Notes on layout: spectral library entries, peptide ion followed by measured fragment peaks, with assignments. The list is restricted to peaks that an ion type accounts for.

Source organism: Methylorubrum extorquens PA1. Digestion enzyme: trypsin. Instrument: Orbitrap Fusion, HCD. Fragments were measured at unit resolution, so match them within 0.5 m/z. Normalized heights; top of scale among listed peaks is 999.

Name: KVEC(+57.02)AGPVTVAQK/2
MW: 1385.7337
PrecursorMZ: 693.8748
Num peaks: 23
129.18 999 y1-H2O
228.22 141 b2
258.20 141 y2-NH3
275.14 151 y2
346.25 353 y3
517.23 137 b4
521.51 134 b10^2
546.53 319 y5
547.51 127 y5 13C
556.96 135 b11^2
685.21 586 prec-H2O^2
742.61 223 y7
799.51 234 y8
841.48 206 b8
870.49 293 y9
924.48 157 b9-H2O
942.61 163 b9
1030.68 290 y10
1041.58 316 b10
1112.60 283 b11
1159.58 355 y11
1160.68 175 y11 13C
1258.74 151 y12
Estimated confidence: confident, 99%